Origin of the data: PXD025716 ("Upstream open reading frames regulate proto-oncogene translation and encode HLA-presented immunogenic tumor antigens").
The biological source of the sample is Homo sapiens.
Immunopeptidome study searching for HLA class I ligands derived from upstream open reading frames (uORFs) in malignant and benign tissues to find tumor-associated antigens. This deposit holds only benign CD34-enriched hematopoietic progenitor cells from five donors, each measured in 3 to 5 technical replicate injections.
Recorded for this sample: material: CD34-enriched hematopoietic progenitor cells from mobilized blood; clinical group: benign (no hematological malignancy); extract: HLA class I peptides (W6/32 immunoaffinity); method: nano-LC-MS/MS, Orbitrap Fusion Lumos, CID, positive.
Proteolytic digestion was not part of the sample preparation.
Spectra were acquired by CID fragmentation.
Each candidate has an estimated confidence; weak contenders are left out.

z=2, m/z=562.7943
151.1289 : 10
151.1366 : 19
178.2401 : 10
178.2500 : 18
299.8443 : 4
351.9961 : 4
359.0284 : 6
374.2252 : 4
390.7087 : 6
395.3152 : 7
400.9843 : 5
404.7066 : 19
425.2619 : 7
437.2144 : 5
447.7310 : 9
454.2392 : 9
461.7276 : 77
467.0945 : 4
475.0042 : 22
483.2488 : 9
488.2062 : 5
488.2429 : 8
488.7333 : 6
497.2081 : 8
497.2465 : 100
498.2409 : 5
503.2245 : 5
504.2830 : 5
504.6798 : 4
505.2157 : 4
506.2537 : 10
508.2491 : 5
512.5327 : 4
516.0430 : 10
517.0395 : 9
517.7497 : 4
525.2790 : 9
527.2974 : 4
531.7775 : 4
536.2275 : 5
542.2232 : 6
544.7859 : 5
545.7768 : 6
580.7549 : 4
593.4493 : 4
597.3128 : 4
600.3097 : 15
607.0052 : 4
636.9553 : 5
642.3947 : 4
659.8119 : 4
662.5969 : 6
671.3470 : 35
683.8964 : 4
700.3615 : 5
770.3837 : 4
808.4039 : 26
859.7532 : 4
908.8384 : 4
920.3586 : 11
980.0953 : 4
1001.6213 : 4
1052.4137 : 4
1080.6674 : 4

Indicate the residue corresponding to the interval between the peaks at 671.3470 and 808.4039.
Subtraction gives 137.0569, which matches the residue mass of histidine (H) (137.0589).

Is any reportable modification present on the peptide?
No, there is none to report.

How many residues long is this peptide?
10 residues.

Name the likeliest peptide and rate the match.
#1 TRENVAHNAL (very strong, 99%)

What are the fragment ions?
b7 2+ at 404.71, y4-NH3 at 437.21, y4 at 454.24, b8 2+ at 461.73, b9-H2O 2+ at 488.24, b9-NH3 2+ at 488.73, b9 2+ at 497.25, y5-NH3 at 508.25, y5 at 525.28, b5 at 600.31, b6 at 671.35, b7 at 808.40

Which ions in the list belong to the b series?
b5, b6, b7, b8 and b9.

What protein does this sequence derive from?
Zinc finger protein 197 (ZNF197, O14709), residues 2 to 11.